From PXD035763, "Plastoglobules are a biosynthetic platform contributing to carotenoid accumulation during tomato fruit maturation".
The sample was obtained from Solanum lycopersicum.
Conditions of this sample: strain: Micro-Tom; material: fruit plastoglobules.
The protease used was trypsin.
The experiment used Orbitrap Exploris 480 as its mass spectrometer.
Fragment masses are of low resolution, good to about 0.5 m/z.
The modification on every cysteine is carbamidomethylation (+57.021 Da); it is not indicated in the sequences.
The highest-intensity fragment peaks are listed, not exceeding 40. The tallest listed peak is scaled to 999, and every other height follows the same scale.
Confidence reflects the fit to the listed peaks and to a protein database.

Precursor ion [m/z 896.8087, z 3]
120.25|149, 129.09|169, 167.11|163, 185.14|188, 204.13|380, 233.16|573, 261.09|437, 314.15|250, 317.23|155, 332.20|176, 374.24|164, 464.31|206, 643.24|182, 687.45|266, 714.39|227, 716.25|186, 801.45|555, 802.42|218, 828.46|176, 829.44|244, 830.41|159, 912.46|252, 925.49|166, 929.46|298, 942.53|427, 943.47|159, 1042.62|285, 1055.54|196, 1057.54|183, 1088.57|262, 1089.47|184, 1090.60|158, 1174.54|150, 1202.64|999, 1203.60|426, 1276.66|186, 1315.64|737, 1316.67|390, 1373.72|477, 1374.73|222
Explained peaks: 204.13 is y2 +GK | 317.23 is y3 +I | 464.31 is y4 +F | 314.15 is y5++ +Y | 714.39 is y6 +S | 801.45 is y7 +S | 929.46 is y8 +Q | 1042.62 is y9 +L | 1276.66 is y11 +SF | 1373.72 is y12 +P | 687.45 is y12++ | 261.09 is b2 +FI | 374.24 is b3 +L | 925.49 is b8 | 1088.57 is b9 +Y | 1202.64 is b10 +N | 1315.64 is b11 +L | 129.09 is y1-H2O | 912.46 is y8-NH3 | 233.16 is a2 | 1174.54 is a10 | 802.42 is y7 iso1 | 1089.47 is b9 iso1 | 1203.60 is b10 iso1 | 1316.67 is b11 iso1 | 1374.73 is y12 iso1
Candidate: FILISVHDYNLPSFLQSSYFIGK (very strong)
Chemical formula: C130H190N28O34; Monoisotopic mass: 2687.3999 Da; Error: +1.6 ppm; Explained intensity: 76%; Backbone bonds with an ion: 15 of 22; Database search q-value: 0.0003; Source protein: NAD(P)-binding domain-containing protein (LOC101260462, A0A3Q7HTP1); Organism: Solanum lycopersicum; Neutral mass: 2687.404 Da; Stretches of unproven order: F1-I2, I4-D8, S13-F14, G22-K23